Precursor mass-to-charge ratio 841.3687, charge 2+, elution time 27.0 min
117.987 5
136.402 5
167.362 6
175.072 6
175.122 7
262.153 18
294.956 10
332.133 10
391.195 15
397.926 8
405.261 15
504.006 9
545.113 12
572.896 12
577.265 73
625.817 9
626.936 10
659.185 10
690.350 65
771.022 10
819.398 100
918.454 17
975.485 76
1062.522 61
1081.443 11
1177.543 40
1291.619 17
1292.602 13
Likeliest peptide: SSDTNDSGVELGEESR
Chance of being right: 0.99
Mods: none
Chemical formula: C64H104N20O33
Theoretical neutral mass: 1680.7075 Da
Share of listed intensity explained: 73%
Species: Homo sapiens
Residues whose order the peaks leave open: D3-N5, G12-E13
Assigned peaks: 175.122: y1; 262.153: y2; 391.195: y3; 577.265: y5; 690.350: y6; 819.398: y7; 918.454: y8; 975.485: y9; 1062.522: y10; 1177.543: y11; 175.072: b2

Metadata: The sample was taken from Homo sapiens. Fragmentation | HCD.